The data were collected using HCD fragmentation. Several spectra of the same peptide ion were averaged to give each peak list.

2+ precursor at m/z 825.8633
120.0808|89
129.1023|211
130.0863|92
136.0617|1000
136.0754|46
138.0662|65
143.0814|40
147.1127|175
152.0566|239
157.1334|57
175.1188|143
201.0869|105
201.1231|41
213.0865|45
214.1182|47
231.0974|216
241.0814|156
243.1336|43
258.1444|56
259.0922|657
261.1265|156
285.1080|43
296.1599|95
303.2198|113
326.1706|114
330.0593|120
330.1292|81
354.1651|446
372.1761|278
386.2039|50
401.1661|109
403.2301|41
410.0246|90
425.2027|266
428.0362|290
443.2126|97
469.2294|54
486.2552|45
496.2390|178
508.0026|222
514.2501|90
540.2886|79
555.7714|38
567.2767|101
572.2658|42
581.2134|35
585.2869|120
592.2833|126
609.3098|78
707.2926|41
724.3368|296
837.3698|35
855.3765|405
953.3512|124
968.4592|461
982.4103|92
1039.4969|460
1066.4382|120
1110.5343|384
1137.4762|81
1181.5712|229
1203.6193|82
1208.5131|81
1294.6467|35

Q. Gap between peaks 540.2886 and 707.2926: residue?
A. A gap of 167.0040 fits serine (S) with phosphorylation, residue mass 166.9984.

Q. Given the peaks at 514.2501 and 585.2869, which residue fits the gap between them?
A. The gap comes to 71.0368. The residue that fits is alanine (A), residue mass 71.0371.

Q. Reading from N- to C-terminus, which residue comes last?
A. Lysine (K)

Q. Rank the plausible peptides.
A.
  EELAAALMDS[+79.9663]HQQK - 99%

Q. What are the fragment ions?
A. 129.1023 -> y1-H2O | 130.0863 -> y1-NH3 | 143.0814 -> int AA | 147.1127 -> y1 | 214.1182 -> int AAA | 231.0974 -> a2 | 241.0814 -> b2-H2O | 243.1336 -> int EL | 258.1444 -> y2-NH3 | 259.0922 -> b2 | 354.1651 -> b3-H2O | 372.1761 -> b3 | 386.2039 -> y3-NH3 | 403.2301 -> y3 | 425.2027 -> b4-H2O | 443.2126 -> b4 | 486.2552 -> a5 | 496.2390 -> b5-H2O | 514.2501 -> b5 | 540.2886 -> y4 | 555.7714 -> y10-H3PO4^2 | 567.2767 -> b6-H2O | 585.2869 -> b6 | 609.3098 -> y5-H3PO4 | 707.2926 -> y5 | 724.3368 -> y6-H3PO4 | 855.3765 -> y7-H3PO4 | 953.3512 -> y7 | 968.4592 -> y8-H3PO4 | 1039.4969 -> y9-H3PO4 | 1066.4382 -> y8 | 1110.5343 -> y10-H3PO4 | 1137.4762 -> y9 | 1181.5712 -> y11-H3PO4 | 1208.5131 -> y10 | 1294.6467 -> y12-H3PO4

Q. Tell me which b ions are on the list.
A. b2, b3, b4, b5 and b6.

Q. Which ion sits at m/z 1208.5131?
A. The ion y10 gives the peak at m/z 1208.5131; it corresponds to the last 10 residues (AALMDSHQQK), charge 1+.

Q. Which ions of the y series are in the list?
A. y1, y3, y4, y5, y7, y8, y9 and y10.